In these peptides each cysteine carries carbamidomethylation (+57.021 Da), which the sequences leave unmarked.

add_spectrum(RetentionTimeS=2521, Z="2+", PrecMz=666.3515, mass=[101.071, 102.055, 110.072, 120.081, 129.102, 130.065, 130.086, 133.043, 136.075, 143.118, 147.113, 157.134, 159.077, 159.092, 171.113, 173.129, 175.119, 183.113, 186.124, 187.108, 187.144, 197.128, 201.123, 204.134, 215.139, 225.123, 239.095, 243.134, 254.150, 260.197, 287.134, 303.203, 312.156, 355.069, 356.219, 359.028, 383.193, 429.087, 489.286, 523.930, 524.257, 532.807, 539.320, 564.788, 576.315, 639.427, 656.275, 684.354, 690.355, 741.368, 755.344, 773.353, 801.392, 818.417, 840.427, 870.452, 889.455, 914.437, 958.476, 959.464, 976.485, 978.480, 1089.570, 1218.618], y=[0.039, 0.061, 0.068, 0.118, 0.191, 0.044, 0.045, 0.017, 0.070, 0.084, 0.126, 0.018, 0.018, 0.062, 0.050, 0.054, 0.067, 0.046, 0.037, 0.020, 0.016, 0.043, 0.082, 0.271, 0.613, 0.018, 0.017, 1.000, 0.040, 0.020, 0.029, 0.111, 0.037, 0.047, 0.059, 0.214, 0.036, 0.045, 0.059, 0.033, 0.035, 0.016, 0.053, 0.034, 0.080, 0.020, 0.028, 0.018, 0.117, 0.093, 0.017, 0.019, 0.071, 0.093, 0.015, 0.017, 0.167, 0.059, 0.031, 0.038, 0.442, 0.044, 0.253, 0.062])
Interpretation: IEISAQNSWVGK 99%
Modified residues: none
Theoretical neutral mass: 1330.6881 Da
Share of listed intensity explained: 73%
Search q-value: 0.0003
Residues the ladder does not order: none
Annotation: 101.071 imm. Q; 102.055 imm. E; 129.102 y1-H2O; 130.086 y1-NH3; 147.113 y1; 159.077 int SA; 159.092 imm. W; 173.129 int IS-CO; 183.113 int IS-H2O; 186.124 y2-H2O; 187.108 y2-NH3; 201.123 int IS; 204.134 y2; 215.139 a2; 225.123 b2-H2O; 243.134 b2; 287.134 int SAQ; 303.203 y3; 356.219 b3; 489.286 y4; 576.315 y5; 690.355 y6; 801.392 y7-NH3; 818.417 y7; 889.455 y8; 958.476 y9-H2O; 959.464 y9-NH3; 976.485 y9; 1089.570 y10; 1218.618 y11

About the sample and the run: Digestion protease: trypsin. The measurements were made on Q Exactive HF.